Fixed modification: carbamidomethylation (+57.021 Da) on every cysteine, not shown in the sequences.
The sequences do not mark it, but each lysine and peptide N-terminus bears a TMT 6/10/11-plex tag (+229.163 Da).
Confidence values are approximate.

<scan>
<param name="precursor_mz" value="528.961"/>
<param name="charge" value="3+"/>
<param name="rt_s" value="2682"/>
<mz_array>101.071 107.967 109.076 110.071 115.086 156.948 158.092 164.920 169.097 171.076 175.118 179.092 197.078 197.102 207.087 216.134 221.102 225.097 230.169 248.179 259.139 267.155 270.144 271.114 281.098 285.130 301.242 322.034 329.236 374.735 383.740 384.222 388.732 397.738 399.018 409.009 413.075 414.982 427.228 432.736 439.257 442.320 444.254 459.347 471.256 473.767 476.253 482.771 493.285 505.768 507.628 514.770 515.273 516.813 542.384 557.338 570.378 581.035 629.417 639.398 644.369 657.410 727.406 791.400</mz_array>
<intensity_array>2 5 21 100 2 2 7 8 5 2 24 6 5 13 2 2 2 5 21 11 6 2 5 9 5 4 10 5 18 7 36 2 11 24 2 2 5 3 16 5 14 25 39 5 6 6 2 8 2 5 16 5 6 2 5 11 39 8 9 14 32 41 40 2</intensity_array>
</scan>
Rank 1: VLQSHM[Oxidation]SLPATR, confident
Chemical formula: C65[13C]4H118N19[15N]O20S
Intensity explained: 74%
Bond coverage: 9 of 11
Precursor neutral mass: 1583.861 Da
Order taken from the database: P9-T11
Interpreted peaks: 101.071 [imm. Q], 110.071 [imm. H], 158.092 [y1-NH3+], 169.097 [int(PA)], 175.118 [y1+], 197.102 [int(SH-CO)], 207.087 [int(SH-H2O)], 225.097 [int(SH)], 230.169 [whole tag], 259.139 [y2-NH3+], 270.144 [int(PAT)], 301.242 [a1+], 329.236 [b1+], 388.732 [b5-H2O++], 397.738 [b5++], 427.228 [y4-NH3+], 442.320 [b2+], 444.254 [y4+], 471.256 [b6++], 505.768 [b7-H2O++], 507.628 [parent-CH4SO+++], 514.770 [b7++], 515.273 [b7++ isotope], 542.384 [a3+], 557.338 [y5+], 570.378 [b3+], 629.417 [a4+], 639.398 [b4-H2O+], 644.369 [y6+], 657.410 [b4+], 727.406 [y7-CH4SO+], 791.400 [y7+]

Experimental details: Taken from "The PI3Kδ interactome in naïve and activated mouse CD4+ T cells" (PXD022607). In terms of species, the sample is from Mus musculus. Affinity purification of biotin-tagged PI3K p110δ from primary mouse CD4+ T cells, compared with control purifications from BirA-only mice, identifies the p110δ interactome. Purifications from unstimulated and TCR-stimulated cells were compared, and the interactome of naïve CD4+ T cells was compared with that of IL-2-expanded T cell blasts. Three independent experiments were TMT10plex-labelled and pooled. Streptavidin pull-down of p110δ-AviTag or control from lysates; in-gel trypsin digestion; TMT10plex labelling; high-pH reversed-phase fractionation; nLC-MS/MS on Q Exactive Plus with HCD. Conditions of this sample: material: CD4+ T cell blasts; extract: streptavidin affinity purification; mixed: p110δ-AviTag vs control pull-down, unstimulated vs TCR-stimulated. The protein sample was treated with trypsin for digestion. The peptide ions were fragmented by HCD; the mass spectrometer was Q Exactive Plus.